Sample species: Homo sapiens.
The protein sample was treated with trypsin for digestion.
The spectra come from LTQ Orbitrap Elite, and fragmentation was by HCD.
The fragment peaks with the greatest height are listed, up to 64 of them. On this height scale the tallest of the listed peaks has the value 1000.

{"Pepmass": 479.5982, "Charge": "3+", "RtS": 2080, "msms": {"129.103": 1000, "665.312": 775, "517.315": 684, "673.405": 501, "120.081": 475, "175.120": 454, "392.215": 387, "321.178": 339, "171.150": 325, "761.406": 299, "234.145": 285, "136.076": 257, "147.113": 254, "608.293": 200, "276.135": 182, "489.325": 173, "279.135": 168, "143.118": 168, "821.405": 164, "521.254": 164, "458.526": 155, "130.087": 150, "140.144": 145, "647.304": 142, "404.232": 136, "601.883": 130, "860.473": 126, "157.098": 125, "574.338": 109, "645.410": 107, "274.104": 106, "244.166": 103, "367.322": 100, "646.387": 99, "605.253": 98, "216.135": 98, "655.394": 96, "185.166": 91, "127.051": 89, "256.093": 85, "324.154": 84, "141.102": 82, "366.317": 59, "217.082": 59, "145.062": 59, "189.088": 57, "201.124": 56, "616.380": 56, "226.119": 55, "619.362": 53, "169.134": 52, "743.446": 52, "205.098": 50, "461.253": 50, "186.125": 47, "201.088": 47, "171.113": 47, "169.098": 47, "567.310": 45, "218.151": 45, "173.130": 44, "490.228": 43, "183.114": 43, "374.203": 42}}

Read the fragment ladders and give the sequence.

The precursor m/z of 479.5982 at charge 3+ translates to a neutral mass of 1435.773 Da.

y ladder, starting at 19.018 for water plus a proton, read from the C-terminus:
y1 147.113: +128.095 = K
y2 234.145: +87.032 = S
y3 321.178: +87.033 = S
y4 392.215: +71.037 = A
y5 521.254: +129.039 = E
y6 608.293: +87.039 = S
y7 665.312: +57.019 = G
y(n) 821.405: +156.093 = tentatively R, or G + V, order unknown
MH+ - last y ion: 615.38 = an unassigned stretch

b series, N-terminal end first, starting from the mass of a proton (1.007):
b2 186.125: +185.118 = tentatively G + K, order unknown
b4 404.232: +218.107 = tentatively A + F, order unknown
b5 517.315: +113.083 = L/I
b6 616.380: +99.065 = V
b7 673.405: +57.025 = G

Joining the ladders at b 673.405 and y 665.312: 99.07 = V

Together the steps give (185.118 Da)(218.107 Da)LVGVGSEASSK, with each open stretch written as its mass. L is written for L/I.

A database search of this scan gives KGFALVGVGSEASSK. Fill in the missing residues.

Gap 185.118 -> KG (185.116)
Gap 218.107 -> FA (218.106)
Total: 1435.767 Da calculated, 1435.773 Da from the precursor.

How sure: 0.99
Assignments: 147.11 (y1) | 234.15 (y2) | 321.18 (y3) | 392.22 (y4) | 521.25 (y5) | 608.29 (y6) | 665.31 (y7) | 821.41 (y9) | 186.13 (b2) | 404.23 (b4) | 517.32 (b5) | 616.38 (b6) | 673.41 (b7) | 129.10 (y1-18) | 130.09 (y1-17) | 216.14 (y2-18) | 374.20 (y4-18) | 647.30 (y7-18) | 324.15 (y7-18^2+) | 169.10 (b2-17) | 655.39 (b7-18) | 645.41 (a7) | 127.05 (internal-GS-18) | 145.06 (internal-GS) | 157.10 (internal-VG) | 189.09 (internal-SE-28) | 201.09 (internal-EA) | 205.10 (internal-GF) | 217.08 (internal-SE) | 256.09 (internal-GSE-18) | 274.10 (internal-GSE) | 276.14 (internal-GFA) | 120.08 (F immonium)